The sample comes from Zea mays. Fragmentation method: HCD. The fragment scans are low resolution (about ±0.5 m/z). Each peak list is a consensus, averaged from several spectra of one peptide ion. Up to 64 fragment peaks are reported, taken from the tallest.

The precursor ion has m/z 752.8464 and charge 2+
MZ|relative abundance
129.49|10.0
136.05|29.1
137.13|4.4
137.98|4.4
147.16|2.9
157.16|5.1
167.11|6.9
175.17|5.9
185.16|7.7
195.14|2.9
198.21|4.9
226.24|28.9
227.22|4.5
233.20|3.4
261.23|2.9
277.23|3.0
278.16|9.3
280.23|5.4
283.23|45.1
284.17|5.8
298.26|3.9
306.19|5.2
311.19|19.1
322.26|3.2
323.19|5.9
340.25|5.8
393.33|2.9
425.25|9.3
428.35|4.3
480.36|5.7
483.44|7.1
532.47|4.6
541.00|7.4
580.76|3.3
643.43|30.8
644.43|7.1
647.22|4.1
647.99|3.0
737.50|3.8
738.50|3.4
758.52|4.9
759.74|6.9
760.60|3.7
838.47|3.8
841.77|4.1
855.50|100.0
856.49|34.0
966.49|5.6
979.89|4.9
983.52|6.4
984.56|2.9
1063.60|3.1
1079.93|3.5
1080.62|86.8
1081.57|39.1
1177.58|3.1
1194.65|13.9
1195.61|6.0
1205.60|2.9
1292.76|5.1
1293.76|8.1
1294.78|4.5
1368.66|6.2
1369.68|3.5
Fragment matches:
  175.17 y1 +R
  322.26 y2 +F
  393.33 y3 +A
  480.36 y4 +S
  643.43 y5 +Y
  758.52 y6 +D
  855.50 y7 +P
  428.35 y7^2
  983.52 y8 +Q
  1080.62 y9 +P
  541.00 y9^2
  1194.65 y10 +N
  311.19 b2 +FY
  425.25 b3 +N
  157.16 y1-H2O
  838.47 y7-NH3
  966.49 y8-NH3
  1063.60 y9-NH3
  1177.58 y10-NH3
  283.23 a2
  136.05 imm. Y
  644.43 y5+i
  856.49 y7+i
  984.56 y8+i
  1081.57 y9+i
  1195.61 y10+i
Top hit: FYNPQPDYSAFR 99%
Calculated mass: 1503.6783 Da; Backbone bonds with an ion: 10 of 11